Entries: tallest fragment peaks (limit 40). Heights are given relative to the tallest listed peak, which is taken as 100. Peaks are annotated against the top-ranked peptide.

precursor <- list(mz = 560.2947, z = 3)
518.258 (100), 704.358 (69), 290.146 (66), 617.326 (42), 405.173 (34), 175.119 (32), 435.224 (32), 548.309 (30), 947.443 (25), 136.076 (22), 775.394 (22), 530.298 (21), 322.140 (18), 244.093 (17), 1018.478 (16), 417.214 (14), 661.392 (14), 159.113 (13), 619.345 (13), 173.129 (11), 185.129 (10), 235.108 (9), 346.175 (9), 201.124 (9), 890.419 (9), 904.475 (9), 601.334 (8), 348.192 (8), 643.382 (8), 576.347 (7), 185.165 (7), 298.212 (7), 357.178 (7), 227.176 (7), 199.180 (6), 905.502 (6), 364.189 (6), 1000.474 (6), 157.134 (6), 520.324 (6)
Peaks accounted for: 175.119 y1; 290.146 y2; 405.173 y3; 518.258 y4; 617.326 y5; 704.358 y6; 775.394 y7; 890.419 y8; 947.443 y9; 1018.478 y10; 201.124 b2; 364.189 b3; 435.224 b4; 548.309 b5; 661.392 b6; 904.475 b9; 1000.474 y10-18; 346.175 b3-18; 417.214 b4-18; 530.298 b5-18; 643.382 b6-18; 173.129 a2; 157.134 internal AL-28; 185.129 internal AL; 199.180 internal LL-28; 227.176 internal LL; 235.108 internal YA; 244.093 internal AGD; 298.212 internal ALL; 322.140 internal SYA; 348.192 internal YAL; 357.178 internal LAGD; 136.076 imm(Y)
Best hit: ISYALLAGDASVLDDR
ID confidence: 99%
Next best: none in contention
Chemical formula: C73H119N19O26 | Mass error: +2.9 ppm | Matched intensity: 92% | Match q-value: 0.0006 | Neutral mass: 1677.862 Da | Residues the ladder does not order: I1-S2

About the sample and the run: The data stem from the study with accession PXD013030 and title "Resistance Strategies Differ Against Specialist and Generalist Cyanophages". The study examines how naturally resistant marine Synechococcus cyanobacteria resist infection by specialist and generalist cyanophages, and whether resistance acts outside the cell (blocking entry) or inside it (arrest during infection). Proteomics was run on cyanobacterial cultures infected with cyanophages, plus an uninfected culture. Experimental condition: organism: Synechococcus; treatment: cyanophage infection. The proteins were cleaved with trypsin. The fragmentation method was HCD, and the measurements were made on Q Exactive.